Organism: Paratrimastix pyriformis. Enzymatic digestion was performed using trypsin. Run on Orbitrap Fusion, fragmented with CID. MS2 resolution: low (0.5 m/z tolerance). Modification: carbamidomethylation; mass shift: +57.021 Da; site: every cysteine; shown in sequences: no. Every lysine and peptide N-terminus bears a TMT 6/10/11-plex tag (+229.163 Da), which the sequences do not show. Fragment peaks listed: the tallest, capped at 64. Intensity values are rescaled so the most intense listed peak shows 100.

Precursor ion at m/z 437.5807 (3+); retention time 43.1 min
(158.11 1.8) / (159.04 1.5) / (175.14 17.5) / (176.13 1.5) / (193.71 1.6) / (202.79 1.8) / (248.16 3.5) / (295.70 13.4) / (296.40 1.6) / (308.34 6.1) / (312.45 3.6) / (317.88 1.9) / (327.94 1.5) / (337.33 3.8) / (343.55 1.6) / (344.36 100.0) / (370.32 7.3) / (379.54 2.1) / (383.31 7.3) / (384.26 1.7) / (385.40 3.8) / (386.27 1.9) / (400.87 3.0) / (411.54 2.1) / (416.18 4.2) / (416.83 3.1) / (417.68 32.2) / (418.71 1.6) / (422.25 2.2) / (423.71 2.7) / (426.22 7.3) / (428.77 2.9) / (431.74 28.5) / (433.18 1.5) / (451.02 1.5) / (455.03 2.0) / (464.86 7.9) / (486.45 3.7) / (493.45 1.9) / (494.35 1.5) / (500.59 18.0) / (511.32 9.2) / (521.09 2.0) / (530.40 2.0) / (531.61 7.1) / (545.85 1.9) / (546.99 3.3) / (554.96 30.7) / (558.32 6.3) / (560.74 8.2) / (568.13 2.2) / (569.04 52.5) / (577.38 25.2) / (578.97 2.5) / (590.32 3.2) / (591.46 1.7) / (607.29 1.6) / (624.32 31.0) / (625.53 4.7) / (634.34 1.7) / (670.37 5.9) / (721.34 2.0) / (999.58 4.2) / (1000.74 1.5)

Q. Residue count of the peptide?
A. 8 amino acid residues.

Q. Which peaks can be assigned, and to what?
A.
175.14 y(1)
383.31 y(3)
511.32 y(4)
624.32 y(5)
370.32 y(6)++
344.36 b(3)++
400.87 b(4)++
464.86 b(5)++
999.58 b(6)
500.59 b(6)++
569.04 b(7)++
721.34 y(6)-H2O
670.37 b(3)-NH3
431.74 precursor-H2O+++
384.26 y(3) isotope
1000.74 b(6) isotope

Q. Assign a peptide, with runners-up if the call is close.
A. RWDIQAHR
Confidence: 0.99

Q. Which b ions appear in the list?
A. b3, b4, b5, b6 and b7.

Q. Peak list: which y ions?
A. y1, y3, y4, y5 and y6.

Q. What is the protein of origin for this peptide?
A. 77 kDa echinoderm microtubule-associated protein (PAPYR_3191, A0ABQ8UN01), residues 423 to 430; it is shared, with other genes numbering 1.